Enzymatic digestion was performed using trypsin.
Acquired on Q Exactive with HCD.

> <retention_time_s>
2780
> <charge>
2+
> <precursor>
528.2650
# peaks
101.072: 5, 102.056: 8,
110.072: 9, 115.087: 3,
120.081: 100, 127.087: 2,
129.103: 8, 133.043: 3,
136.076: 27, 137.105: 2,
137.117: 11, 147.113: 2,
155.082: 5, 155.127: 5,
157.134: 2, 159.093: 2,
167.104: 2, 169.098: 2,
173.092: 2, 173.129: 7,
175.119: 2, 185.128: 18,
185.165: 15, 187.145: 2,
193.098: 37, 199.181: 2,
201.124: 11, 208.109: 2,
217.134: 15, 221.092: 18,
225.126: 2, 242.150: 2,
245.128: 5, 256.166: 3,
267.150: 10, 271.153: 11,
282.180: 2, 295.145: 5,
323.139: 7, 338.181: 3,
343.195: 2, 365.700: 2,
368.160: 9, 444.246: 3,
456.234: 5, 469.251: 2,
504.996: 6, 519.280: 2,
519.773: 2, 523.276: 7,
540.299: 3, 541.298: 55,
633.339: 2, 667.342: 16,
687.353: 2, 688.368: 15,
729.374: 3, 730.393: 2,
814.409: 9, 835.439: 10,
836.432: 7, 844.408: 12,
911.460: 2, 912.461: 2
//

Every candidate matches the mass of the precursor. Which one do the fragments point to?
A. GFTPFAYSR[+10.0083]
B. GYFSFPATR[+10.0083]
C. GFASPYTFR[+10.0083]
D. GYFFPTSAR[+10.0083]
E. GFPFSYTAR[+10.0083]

D; GYFFPTSAR[+10.0083]. Tally of matched b and y ions: 1 for A, 5 for B, 1 for C, 10 for D and 2 for E.

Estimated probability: 99%
Ion assignments: 120.081 -> imm(F) | 136.076 -> imm(Y) | 185.128 -> y1 | 193.098 -> a2 | 217.134 -> internal-FP-28 | 221.092 -> b2 | 245.128 -> internal-FP | 256.166 -> y2 | 267.150 -> internal-FF-28 | 271.153 -> y5(2+) | 295.145 -> internal-FF | 343.195 -> y3 | 368.160 -> b3 | 444.246 -> y4 | 541.298 -> y5 | 688.368 -> y6 | 835.439 -> y7